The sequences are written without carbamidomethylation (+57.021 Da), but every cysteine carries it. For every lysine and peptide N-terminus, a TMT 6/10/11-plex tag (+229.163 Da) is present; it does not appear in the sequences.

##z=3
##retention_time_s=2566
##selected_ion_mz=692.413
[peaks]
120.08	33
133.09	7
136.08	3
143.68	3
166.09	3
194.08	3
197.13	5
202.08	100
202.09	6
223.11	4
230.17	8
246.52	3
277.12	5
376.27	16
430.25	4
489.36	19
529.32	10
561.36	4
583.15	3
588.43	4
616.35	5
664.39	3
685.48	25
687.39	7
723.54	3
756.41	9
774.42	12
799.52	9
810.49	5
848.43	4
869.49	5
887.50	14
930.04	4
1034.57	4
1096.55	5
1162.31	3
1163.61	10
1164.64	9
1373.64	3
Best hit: TGIDASLFEINPVLK 99%
Modified residues: only the fixed ones
Backbone bonds with an ion: 11 of 14
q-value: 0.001
Termini: one end was not made by the enzyme
Order not shown by the fragments: T1-D4
What each peak is:
120.08 → imm. F
197.13 → internal PV
230.17 → cleaved tag
277.12 → internal FE
376.27 → y1
489.36 → y2
588.43 → y3
616.35 → b4
685.48 → y4
687.39 → b5
756.41 → b6-H2O
774.42 → b6
799.52 → y5
869.49 → b7-H2O
887.50 → b7
1034.57 → b8
1163.61 → b9

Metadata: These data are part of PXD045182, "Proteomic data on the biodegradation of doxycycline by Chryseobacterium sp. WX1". The biological material was derived from Chryseobacterium sp. P567. Sample details: strain: WX1; material: cells; time: 24 h; medium: doxycycline degradation medium. Protein cleavage by trypsin. The mass spectrometer used was Orbitrap Exploris 480, with HCD as the fragmentation method.